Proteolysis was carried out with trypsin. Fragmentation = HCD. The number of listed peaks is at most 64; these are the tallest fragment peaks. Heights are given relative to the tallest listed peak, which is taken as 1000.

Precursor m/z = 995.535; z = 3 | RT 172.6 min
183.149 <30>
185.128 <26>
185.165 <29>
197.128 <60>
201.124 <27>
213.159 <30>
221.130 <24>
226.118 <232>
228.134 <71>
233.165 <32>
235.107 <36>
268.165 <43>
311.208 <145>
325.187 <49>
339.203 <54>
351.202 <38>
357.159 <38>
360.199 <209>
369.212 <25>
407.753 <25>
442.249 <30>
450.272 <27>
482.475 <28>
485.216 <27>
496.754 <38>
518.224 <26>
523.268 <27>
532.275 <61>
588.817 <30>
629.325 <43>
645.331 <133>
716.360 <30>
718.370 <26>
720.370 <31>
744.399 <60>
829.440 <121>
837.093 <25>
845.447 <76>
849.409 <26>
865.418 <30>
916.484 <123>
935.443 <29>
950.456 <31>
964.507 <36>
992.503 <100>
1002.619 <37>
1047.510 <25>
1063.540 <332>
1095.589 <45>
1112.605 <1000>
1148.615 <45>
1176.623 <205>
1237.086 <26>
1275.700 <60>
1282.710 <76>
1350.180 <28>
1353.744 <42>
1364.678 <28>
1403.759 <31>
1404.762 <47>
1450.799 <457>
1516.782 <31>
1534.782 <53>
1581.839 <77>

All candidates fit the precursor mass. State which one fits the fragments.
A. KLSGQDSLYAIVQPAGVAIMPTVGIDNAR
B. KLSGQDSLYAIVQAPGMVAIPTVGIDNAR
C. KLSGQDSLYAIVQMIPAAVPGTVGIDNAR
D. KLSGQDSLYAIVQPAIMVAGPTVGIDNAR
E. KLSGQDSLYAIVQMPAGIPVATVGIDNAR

E, sequence KLSGQDSLYAIVQMPAGIPVATVGIDNAR. Ion matches (b and y): 16 for A, 16 for B, 18 for C, 16 for D and 22 for E.

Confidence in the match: 99%
Annotation:
internal AI 185.128
internal IV-CO 185.165
internal PV 197.128
internal LS 201.124
internal IV 213.159
internal PAG 226.118
internal VQ 228.134
internal YA 235.107
internal GIP 268.165
b3-H2O 311.208
internal PAGI 339.203
internal QMP 357.159
y3 360.199
b4-NH3 369.212
b9^2 496.754
b10-H2O^2 523.268
b10^2 532.275
b11^2 588.817
b6 629.325
y6 645.331
b7 716.360
y7 744.399
b8 829.440
y8 845.447
y9 916.484
a9 964.507
b9 992.503
b10 1063.540
y11 1112.605
b11 1176.623
b12 1275.700
y13 1282.710
y14 1353.744
b13 1403.759
b13+i 1404.762
y15 1450.799
b14-H2O 1516.782
b14 1534.782
y16 1581.839